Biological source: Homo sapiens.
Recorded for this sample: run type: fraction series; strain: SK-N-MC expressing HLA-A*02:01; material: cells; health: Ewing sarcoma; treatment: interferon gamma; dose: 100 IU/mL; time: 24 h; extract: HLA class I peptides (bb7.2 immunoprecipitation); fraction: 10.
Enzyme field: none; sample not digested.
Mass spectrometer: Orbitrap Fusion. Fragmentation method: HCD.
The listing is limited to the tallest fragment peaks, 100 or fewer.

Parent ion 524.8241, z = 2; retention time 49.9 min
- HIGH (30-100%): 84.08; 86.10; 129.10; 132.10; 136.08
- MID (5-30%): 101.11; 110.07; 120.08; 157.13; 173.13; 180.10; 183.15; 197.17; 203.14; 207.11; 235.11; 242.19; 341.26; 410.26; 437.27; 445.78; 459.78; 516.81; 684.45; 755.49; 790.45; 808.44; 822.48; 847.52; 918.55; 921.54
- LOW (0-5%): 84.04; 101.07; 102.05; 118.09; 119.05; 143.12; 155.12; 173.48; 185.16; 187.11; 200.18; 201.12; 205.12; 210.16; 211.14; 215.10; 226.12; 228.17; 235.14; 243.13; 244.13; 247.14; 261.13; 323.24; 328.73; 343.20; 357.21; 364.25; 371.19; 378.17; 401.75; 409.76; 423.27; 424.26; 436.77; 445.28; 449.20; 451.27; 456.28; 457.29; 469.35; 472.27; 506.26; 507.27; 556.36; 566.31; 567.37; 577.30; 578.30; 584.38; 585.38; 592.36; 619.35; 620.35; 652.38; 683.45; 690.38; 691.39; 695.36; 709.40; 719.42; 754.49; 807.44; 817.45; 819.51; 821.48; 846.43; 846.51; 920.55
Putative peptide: KVLKDVYAL
Probability: 99%
Precursor error: +0.8 ppm
Intensity explained: 42%
Cleavages seen: 8 of 8
Taxon: Homo sapiens
Order not fixed by the main ion series: none
Fragment matches: 84.08 [imm. K-NH3]; 86.10 [imm. L/I]; 101.11 [a1]; 132.10 [y1]; 136.08 [imm. Y]; 200.18 [a2]; 203.14 [y2]; 210.16 [b2-H2O]; 211.14 [b2-NH3]; 228.17 [b2]; 323.24 [b3-H2O]; 341.26 [b3]; 343.20 [int. KDV]; 357.21 [int. LKD]; 378.17 [int. DVY]; 449.20 [int. DVYA]; 456.28 [int. VLKD]; 469.35 [b4]; 506.26 [int. KDVY]; 584.38 [b5]; 683.45 [b6]; 690.38 [y6-H2O]; 821.48 [y7]; 846.51 [b7]; 920.55 [y8]